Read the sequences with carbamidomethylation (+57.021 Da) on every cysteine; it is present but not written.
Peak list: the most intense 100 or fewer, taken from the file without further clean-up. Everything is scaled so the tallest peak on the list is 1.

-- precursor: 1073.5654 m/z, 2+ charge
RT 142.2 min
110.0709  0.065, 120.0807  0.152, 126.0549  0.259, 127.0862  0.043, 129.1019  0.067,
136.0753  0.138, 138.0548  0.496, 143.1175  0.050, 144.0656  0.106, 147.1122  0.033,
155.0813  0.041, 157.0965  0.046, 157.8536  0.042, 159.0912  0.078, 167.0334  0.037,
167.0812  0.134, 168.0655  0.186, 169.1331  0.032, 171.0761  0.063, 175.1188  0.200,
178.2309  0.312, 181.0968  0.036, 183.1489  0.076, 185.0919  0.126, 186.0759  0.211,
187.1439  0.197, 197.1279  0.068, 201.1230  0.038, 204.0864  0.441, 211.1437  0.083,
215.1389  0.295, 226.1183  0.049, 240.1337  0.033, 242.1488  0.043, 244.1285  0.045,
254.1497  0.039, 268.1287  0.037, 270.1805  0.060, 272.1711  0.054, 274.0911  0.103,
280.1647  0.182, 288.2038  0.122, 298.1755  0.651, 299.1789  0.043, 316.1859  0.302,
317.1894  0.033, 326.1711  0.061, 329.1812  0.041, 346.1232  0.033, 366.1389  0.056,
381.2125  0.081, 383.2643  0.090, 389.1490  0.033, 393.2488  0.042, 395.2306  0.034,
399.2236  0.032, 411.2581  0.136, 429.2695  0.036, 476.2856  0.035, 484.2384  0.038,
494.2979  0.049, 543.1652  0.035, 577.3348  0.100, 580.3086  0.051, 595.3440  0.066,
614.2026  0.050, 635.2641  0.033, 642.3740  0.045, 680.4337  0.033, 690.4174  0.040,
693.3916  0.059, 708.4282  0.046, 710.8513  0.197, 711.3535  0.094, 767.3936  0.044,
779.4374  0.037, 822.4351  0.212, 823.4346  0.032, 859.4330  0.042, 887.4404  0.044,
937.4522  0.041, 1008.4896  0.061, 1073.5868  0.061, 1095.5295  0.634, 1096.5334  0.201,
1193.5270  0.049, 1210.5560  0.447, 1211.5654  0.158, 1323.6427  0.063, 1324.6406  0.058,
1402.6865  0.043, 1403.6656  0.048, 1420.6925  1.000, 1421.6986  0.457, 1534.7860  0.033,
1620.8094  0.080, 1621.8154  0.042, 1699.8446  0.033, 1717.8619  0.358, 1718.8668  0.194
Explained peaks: {"175.1188": "y1 +R", "288.2038": "y2 +L", "580.3086": "y4 +YE", "693.3916": "y5 +I", "822.4351": "y6 +E", "1008.4896": "y8 +AD", "1095.5295": "y9 +S", "1210.5560": "y10 +N[Deamidated]", "1323.6427": "y11 +L", "1420.6925": "y12 +P", "710.8513": "y12++", "767.3936": "y13++ +L", "1620.8094": "y14 +S", "1717.8619": "y15 +P", "859.4330": "y15++", "215.1389": "b2 +TL", "316.1859": "b3 +T", "429.2695": "b4 +L", "1193.5270": "y10-NH3", "1402.6865": "y12-H2O", "1403.6656": "y12-NH3", "1699.8446": "y15-H2O", "197.1279": "b2-H2O", "298.1755": "b3-H2O", "411.2581": "b4-H2O", "595.3440": "b6-H2O", "708.4282": "b7-H2O", "187.1439": "a2", "157.0965": "internal PS-CO", "167.0812": "internal PS-H2O", "183.1489": "internal LP-CO", "185.0919": "internal PS", "201.1230": "internal SL", "211.1437": "internal LP", "326.1711": "internal PLN[Deamidated]", "395.2306": "internal PSLP", "399.2236": "internal TLPS", "484.2384": "internal PLN[Deamidated]SA", "136.0753": "imm Y", "299.1789": "b3-H2O 13C", "317.1894": "b3 13C", "711.3535": "y12++ 13C", "823.4346": "y6 13C", "1096.5334": "y9 13C", "1211.5654": "y10 13C", "1324.6406": "y11 13C", "1421.6986": "y12 13C", "1621.8154": "y14 13C", "1718.8668": "y15 13C"}
Sequence: TLTLPSLPLN[Deamidated]SADEIYELR
Posterior probability: 99%
Mods: deamidation on N10; Monoisotopic mass: 2145.1205 Da; Precursor error: -2.0 ppm; Bond coverage: 15 of 18; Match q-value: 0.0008; From protein: CD109 antigen (CD109, Q6YHK3); Location: 87-105; Precursor neutral mass: 2145.116 Da; Order not shown by the fragments: T1-L2, A12-D13, Y16-E17

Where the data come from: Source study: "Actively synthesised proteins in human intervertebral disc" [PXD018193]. The sample comes from Homo sapiens. Recorded for this sample: material: annulus fibrosus; treatment: ex vivo explant culture with heavy arginine and lysine in hypoxia (1% oxygen); time: 7 days; medium: arginine- and lysine-free alpha-MEM with 10% dialysed FBS, Arg6 and Lys4. The peptides result from digestion with trypsin. Which instrument and fragmentation? Orbitrap Fusion Lumos and HCD.